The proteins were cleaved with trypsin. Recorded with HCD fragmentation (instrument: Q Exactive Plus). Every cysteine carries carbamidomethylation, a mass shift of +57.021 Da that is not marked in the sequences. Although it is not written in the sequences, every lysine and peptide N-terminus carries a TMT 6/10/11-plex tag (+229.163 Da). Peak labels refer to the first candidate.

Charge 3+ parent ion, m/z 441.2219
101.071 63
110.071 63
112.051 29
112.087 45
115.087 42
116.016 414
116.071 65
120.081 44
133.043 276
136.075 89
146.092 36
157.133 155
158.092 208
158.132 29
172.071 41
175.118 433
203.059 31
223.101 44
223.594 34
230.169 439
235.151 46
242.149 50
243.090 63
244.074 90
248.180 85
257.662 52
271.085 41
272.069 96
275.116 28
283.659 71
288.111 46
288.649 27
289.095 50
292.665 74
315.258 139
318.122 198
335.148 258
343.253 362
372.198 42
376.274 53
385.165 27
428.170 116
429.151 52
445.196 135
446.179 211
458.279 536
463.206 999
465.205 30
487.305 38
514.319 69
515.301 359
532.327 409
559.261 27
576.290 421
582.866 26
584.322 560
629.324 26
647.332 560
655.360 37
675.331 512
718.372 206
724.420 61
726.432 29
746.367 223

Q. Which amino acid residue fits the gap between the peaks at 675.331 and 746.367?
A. Peak-to-peak difference 71.036; matches alanine (A), residue mass 71.037.

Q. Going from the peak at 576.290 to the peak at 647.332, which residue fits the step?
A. The residue mass of alanine (A) is 71.037, which matches the gap of 71.042.

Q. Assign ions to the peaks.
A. 101.071 -> immonium Q, 112.087 -> immonium R-NH3, 133.043 -> immonium C(cam), 158.092 -> y1-NH3, 175.118 -> y1, 223.594 -> y3-NH3++, 230.169 -> intact tag, 242.149 -> IQ internal, 288.649 -> y4++, 289.095 -> QC internal, 315.258 -> a1, 318.122 -> y2-NH3, 335.148 -> y2, 343.253 -> b1, 445.196 -> y3-H2O, 446.179 -> y3-NH3, 458.279 -> b2, 463.206 -> y3, 487.305 -> a3, 515.301 -> b3, 559.261 -> y4-NH3, 576.290 -> y4, 647.332 -> y5, 675.331 -> b4, 718.372 -> a5, 746.367 -> b5

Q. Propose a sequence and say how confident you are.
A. IN(+0.98)GCAIQCR (confident)

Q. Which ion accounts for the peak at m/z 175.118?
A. The peak at m/z 175.118 is assigned to y1, which represents the last residue (R), charge 1+.

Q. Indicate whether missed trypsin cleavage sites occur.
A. There are none.